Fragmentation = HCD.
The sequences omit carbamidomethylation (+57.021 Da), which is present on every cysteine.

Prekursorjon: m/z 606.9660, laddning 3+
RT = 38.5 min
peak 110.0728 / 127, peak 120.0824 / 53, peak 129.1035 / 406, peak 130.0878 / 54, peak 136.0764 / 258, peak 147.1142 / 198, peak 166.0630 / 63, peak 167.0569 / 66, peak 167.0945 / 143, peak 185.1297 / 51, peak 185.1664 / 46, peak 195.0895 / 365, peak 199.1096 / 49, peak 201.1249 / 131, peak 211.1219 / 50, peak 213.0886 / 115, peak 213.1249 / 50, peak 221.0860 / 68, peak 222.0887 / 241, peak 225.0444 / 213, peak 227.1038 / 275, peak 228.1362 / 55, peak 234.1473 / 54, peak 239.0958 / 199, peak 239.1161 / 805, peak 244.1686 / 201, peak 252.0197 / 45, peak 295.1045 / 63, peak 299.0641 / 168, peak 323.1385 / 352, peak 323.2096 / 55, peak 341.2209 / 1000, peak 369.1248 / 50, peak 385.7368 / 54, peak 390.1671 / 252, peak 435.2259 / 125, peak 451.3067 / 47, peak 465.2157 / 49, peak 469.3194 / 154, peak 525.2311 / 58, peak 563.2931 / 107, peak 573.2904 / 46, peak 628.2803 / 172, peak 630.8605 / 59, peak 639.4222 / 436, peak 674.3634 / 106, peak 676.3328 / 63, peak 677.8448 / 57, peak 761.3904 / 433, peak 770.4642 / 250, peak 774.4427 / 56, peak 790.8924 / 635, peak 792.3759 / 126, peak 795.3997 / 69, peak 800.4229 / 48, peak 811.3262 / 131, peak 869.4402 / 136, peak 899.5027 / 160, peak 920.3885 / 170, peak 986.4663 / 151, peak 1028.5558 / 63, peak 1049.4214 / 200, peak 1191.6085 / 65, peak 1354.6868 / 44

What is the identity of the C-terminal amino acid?
K, that is, lysine.

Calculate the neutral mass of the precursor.
1817.876 Da [(m/z − 1.00728) × 3].

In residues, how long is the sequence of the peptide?
The peptide is 15 residues long.

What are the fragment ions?
* 110.0728 = H immonium
* 129.1035 = y1-H2O
* 130.0878 = y1-NH3
* 136.0764 = Y immonium
* 147.1142 = y1
* 199.1096 = internal PE-CO
* 211.1219 = a2
* 227.1038 = internal PE
* 239.1161 = b2
* 244.1686 = y2
* 323.2096 = y3-H2O
* 341.2209 = y3
* 385.7368 = y7^2
* 390.1671 = internal PEY
* 451.3067 = y4-H2O
* 465.2157 = b4
* 469.3194 = y4
* 628.2803 = b5
* 639.4222 = y6
* 677.8448 = y11^2
* 770.4642 = y7
* 790.8924 = y13^2
* 811.3262 = internal PEYYEE
* 899.5027 = y8
* 920.3885 = b7
* 1028.5558 = y9
* 1049.4214 = b8
* 1191.6085 = y10
* 1354.6868 = y11

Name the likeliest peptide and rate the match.
THPEYYEEMGIKPPK (prob. 99%)

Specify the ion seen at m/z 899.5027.
You are looking at y8 at m/z 899.5027, which corresponds to the last 8 residues (EMGIKPPK), charge 1+.

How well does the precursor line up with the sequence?
By calculation the m/z is 606.9626, which means an error of +5.7 ppm.

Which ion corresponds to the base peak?
The signal at m/z 341.2209 corresponds to y3, namely the last 3 residues (PPK), charge 1+.

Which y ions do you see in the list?
y1, y2, y3, y4, y6, y7, y8, y9, y10, y11 and y13.